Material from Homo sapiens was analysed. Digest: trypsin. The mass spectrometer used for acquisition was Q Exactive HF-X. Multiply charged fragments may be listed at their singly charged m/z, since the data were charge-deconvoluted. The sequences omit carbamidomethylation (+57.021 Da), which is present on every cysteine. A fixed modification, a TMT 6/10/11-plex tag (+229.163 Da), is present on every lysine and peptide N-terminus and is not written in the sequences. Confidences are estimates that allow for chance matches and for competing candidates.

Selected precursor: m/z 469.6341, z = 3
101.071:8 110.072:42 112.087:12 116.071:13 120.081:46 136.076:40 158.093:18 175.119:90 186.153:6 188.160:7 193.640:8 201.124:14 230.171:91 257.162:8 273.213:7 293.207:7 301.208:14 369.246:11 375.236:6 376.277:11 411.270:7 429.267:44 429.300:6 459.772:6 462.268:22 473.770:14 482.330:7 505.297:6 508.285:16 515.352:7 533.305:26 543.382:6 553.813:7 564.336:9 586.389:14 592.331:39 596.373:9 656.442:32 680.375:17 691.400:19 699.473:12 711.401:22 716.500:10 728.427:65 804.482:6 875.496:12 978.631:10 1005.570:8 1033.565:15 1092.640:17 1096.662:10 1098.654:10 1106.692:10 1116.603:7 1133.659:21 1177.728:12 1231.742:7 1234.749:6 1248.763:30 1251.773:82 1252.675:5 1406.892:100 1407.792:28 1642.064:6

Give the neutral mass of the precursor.
The calculation (m/z − 1.00728) × 3 returns 1405.880 Da.

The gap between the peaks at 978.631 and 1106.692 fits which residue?
The gap is 128.061, which matches glutamine (Q), residue mass 128.059.

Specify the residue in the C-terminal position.
Arginine (R)

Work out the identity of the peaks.
- 175.12: y1+
- 716.50: y4+
- 978.63: y6+
- 1106.69: y7+
- 301.21: b1+
- 429.27: b2+
- 592.33: b3+
- 691.40: b4+
- 804.48: b5+
- 158.09: y1-NH3+
- 515.35: y2-NH3+
- 586.39: y3-NH3+
- 699.47: y4-NH3+
- 273.21: a1+
- 564.34: a3+
- 1406.89: parent+
- 101.07: imm(Q)
- 112.09: imm(R-NH3)
- 136.08: imm(Y)
- 230.17: whole tag

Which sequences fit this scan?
{"AQYVLAKR": "99%"}

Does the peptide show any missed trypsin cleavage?
1 missed, following K7.